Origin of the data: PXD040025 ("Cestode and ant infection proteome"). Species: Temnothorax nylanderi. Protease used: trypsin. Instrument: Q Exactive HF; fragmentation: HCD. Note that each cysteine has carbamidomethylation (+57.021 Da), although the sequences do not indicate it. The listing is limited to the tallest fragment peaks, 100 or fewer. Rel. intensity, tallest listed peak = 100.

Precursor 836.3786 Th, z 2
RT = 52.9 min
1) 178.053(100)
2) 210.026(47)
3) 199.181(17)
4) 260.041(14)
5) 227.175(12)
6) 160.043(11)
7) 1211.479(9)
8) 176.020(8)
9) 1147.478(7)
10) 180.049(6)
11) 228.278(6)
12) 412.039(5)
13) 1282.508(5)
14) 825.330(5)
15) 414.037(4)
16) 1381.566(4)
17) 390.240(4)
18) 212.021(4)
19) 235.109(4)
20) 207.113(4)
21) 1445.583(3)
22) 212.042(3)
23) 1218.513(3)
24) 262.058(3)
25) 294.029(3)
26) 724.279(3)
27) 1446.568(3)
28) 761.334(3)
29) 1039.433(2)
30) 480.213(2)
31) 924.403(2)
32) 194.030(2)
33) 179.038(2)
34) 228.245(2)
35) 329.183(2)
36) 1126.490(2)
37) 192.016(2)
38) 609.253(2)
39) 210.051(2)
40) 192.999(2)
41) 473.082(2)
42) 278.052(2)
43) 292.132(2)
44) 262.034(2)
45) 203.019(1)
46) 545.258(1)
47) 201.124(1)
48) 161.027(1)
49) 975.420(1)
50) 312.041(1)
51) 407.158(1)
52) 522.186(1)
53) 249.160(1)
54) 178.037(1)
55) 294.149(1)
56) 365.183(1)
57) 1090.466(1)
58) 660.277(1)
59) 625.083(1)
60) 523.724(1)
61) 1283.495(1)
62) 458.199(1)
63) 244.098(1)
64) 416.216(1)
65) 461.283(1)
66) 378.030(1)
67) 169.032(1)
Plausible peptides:
- IIYAGDDVTDEDAM[Oxidation]K, probability 99%
PTMs: oxidation on M14; Chemical formula: C70H110N16O29S; Calculated mass: 1670.7345 Da; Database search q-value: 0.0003; Order taken from the database: G5-D6, M14-K15
Peak assignments:
199.181: a_2
227.175: b_2
294.149: y_2
365.183: y_3
390.240: b_3
416.216: y_4-64
461.283: b_4
480.213: y_4
545.258: y_5-64
609.253: y_5
724.279: y_6
761.334: y_7-64
825.330: y_7
924.403: y_8
1039.433: y_9
1147.478: y_11-64
1211.479: y_11
1218.513: y_12-64
1282.508: y_12
1445.583: y_13